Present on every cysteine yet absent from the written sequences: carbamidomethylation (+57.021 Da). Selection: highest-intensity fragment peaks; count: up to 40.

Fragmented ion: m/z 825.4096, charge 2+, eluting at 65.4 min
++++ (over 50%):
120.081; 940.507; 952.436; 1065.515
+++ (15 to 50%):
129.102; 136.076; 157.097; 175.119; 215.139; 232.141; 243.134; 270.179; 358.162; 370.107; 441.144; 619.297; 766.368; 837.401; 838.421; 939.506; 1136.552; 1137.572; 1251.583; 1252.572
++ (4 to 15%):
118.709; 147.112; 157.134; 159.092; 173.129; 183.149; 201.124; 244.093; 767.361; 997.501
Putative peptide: GVLEDALDAFCQVGR (confident)
Modified residues: only the fixed ones; Elemental formula: C70H112N20O24S; Monoisotopic mass: 1648.7879 Da; Matched intensity: 67%; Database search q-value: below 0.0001; From protein: Solute carrier family 35 member F6 (Slc35f6, Q8VE96); Taxon: Mus musculus; Observed mass: 1648.805 Da; Order not fixed by the main ion series: G1-V2, C11-V13
Ions assigned: 175.119 (y1), 232.141 (y2), 619.297 (y5), 766.368 (y6), 837.401 (y7), 952.436 (y8), 1065.515 (y9), 1136.552 (y10), 1251.583 (y11), 157.097 (b2), 270.179 (b3), 129.102 (a2), 215.139 (internal LE-CO), 243.134 (internal LE), 358.162 (internal LED), 120.081 (immonium F)

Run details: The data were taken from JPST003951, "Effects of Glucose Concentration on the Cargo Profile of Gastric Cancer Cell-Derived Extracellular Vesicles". The biological material was derived from Mus musculus. Recorded for this sample: strain: GAN-KP gastric cancer cells; material: extracellular vesicles from conditioned medium. Cleaved with trypsin. Acquired on Q Exactive.